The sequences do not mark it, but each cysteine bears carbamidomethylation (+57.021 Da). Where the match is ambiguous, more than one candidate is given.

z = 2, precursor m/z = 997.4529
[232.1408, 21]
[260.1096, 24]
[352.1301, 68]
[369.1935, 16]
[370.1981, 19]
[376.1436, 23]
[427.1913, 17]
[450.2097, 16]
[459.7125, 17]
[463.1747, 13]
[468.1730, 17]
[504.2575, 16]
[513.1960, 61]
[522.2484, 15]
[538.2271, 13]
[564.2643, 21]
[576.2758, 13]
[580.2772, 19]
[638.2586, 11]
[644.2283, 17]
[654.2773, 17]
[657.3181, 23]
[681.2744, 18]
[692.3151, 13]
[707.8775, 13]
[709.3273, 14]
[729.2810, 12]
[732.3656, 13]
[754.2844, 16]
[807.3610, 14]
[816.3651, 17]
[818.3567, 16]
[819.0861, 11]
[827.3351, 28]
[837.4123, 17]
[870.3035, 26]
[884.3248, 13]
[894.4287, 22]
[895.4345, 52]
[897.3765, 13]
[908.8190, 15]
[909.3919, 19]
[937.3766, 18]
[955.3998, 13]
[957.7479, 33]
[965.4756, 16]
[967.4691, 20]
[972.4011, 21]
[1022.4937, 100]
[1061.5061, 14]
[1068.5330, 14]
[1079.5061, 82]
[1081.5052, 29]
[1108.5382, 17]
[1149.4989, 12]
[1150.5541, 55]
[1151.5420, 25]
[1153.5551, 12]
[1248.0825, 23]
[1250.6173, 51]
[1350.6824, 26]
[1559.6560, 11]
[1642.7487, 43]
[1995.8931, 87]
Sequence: MGYYETVAGGAGAGPGWHGR (confidence 0.99)
Mods: none | Calculated mass: 1992.8901 Da | Explained intensity: 38% | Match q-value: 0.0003 | From protein: 5-oxoprolinase (Oplah, Q8K010) | Precursor neutral mass: 1992.891 Da | Order not fixed by the main ion series: M1-Y3, Y4-E5, T6-V7, A13-W17, G19-R20
Fragment annotation:
* 232.14 = y2
* 369.19 = y3
* 837.41 = y8
* 894.43 = y9
* 965.48 = y10
* 1022.49 = y11
* 1079.51 = y12
* 1150.55 = y13
* 1350.68 = y15
* 1642.75 = y17
* 352.13 = b3
* 644.23 = b5
* 972.40 = b9
* 692.32 = y6-17
* 897.38 = b8-18
* 513.20 = int(GYYE)

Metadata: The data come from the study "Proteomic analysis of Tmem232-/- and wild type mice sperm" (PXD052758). The sample under study is from Mus musculus. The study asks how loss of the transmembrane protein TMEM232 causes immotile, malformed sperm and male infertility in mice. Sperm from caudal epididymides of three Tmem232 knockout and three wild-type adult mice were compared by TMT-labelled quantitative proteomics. Recorded for this sample: material: sperm from caudal epididymis; time: 8 weeks old; multiplexed genotypes: Tmem232 knockout and wild type. Protease for the digest: trypsin. The spectra were recorded on timsTOF Pro. Processing: isotope clusters collapsed and converted to charge 1; other peaks left as measured.